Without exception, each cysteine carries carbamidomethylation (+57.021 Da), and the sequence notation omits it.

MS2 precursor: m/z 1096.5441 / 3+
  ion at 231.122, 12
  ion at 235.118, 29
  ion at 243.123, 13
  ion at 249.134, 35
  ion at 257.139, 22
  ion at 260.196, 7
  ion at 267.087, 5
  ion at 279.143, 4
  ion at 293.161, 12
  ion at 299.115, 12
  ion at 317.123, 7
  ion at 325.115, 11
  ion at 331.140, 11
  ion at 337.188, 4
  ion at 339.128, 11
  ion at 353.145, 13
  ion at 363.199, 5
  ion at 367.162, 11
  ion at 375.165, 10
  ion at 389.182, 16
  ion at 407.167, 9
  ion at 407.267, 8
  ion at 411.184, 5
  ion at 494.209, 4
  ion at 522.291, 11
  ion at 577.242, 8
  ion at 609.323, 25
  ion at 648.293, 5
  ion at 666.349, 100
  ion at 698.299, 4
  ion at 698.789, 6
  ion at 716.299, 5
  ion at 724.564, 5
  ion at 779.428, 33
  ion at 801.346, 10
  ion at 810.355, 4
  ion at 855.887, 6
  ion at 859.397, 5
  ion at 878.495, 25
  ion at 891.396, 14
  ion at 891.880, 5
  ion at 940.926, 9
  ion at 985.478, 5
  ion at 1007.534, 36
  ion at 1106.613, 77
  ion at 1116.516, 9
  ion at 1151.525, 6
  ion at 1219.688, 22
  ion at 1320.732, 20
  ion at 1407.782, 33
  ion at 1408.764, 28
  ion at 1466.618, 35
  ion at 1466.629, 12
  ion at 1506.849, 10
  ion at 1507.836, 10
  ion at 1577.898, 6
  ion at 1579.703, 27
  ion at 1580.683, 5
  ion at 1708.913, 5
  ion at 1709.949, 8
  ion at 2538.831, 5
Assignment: MFQSTAGSGGVQEDALMAVSTLVEVLGSDFLK
How sure: very high, 99%
Modified residues: none
Chemical formula: C143H231N35O49S2
Theoretical neutral mass: 3286.6101 Da
Error: +0.1 ppm
Backbone bonds with an ion: 20 of 31
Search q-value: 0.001
Protein match: Importin subunit beta-1 (kpnb1, A0A0R4IMZ8)
Residues: 614-645
Taxon: Danio rerio
Identified fragments:
260.196: y2 +LK
407.267: y3 +F
522.291: y4 +D
609.323: y5 +S
666.349: y6 +G
779.428: y7 +L
878.495: y8 +V
1007.534: y9 +E
1106.613: y10 +V
1219.688: y11 +L
1320.732: y12 +T
1407.782: y13 +S
1506.849: y14 +V
1577.898: y15 +A
1708.913: y16 +M
407.167: b3 +MFQ
494.209: b4 +S
810.355: b8
1151.525: b12
1466.618: b15 +EDA
1579.703: b16 +L
577.242: b5-H2O
648.293: b6-H2O
389.182: int(MAVS)

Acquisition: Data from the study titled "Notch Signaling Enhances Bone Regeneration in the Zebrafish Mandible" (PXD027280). The sample was obtained from Danio rerio. Sample conditions: material: regenerating mandible tissue. The digesting enzyme was trypsin. The mass spectrometer was Q Exactive HF. Charge deconvolution was applied to those fragments whose charge was readable.